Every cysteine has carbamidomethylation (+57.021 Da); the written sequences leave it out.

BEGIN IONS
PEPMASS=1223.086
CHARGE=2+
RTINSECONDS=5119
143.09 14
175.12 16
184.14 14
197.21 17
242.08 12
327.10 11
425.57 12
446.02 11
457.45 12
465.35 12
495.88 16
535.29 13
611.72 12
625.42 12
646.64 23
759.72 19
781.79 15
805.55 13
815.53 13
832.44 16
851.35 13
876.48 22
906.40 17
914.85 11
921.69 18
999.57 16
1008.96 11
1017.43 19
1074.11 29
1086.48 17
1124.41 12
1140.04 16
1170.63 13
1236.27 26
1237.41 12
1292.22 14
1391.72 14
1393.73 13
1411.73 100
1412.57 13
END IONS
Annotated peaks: [(175.12, "y1"), (625.42, "y5"), (999.57, "y9"), (1086.48, "y10"), (1411.73, "y13"), (906.40, "b9"), (1393.73, "y13-H2O"), (1017.43, "b10-NH3"), (327.10, "a4"), (1412.57, "y13 13C")]
First choice: LLAGAFGEFQPLDSGTSEEAYSR [0.90]
Modifications: none; Matched intensity: 34%; Cleavages seen: 6 of 22; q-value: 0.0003; Observed mass: 2444.157 Da

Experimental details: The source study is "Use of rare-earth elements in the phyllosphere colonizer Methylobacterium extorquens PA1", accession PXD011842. Species of origin: Methylorubrum extorquens PA1. Conditions of this sample: strain: PA1; material: bacterial cells. Protease: trypsin. Note that the data were acquired on Orbitrap Fusion with HCD fragmentation. Expect fragment mass errors of up to 0.5 m/z.